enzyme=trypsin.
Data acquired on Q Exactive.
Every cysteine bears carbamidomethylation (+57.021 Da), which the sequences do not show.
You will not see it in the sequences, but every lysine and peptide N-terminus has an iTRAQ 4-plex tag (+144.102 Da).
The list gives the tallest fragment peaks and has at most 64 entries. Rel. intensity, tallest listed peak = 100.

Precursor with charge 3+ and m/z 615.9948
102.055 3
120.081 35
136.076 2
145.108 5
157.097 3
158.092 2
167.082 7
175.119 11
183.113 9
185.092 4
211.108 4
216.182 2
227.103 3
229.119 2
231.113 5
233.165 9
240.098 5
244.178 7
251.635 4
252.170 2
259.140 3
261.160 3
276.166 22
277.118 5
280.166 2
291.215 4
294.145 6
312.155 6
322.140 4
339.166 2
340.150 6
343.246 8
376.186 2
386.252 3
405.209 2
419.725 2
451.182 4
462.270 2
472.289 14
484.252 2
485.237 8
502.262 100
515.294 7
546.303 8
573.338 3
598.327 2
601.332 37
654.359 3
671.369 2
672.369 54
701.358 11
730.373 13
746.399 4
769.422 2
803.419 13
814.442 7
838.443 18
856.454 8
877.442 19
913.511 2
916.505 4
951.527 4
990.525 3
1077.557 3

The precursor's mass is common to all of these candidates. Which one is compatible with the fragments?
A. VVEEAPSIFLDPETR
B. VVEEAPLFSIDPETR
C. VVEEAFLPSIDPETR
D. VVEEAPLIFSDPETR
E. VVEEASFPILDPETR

Answer A: VVEEAPSIFLDPETR. Series b and y, matched ions: 16 for A, 13 for B, 11 for C, 12 for D and 11 for E.

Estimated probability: 99%
Ion assignments: 102.055 immonium E | 120.081 immonium F | 145.108 whole tag | 157.097 PS-CO internal | 158.092 y1-NH3 | 167.082 PS-H2O internal | 175.119 y1 | 185.092 PS internal | 211.108 VE-H2O internal | 216.182 a1 | 227.103 PE internal | 229.119 VE internal | 233.165 IF-CO internal | 244.178 b1 | 251.635 y4++ | 259.140 y2-NH3 | 261.160 IF internal | 276.166 y2 | 343.246 b2 | 376.186 FLD internal | 405.209 y3 | 472.289 b3 | 484.252 y4-H2O | 485.237 y4-NH3 | 502.262 y4 | 573.338 a4 | 601.332 b4 | 654.359 b5-H2O | 672.369 b5 | 730.373 y6 | 769.422 b6 | 838.443 b7-H2O | 856.454 b7 | 877.442 y7 | 951.527 b8-H2O | 990.525 y8 | 1077.557 y9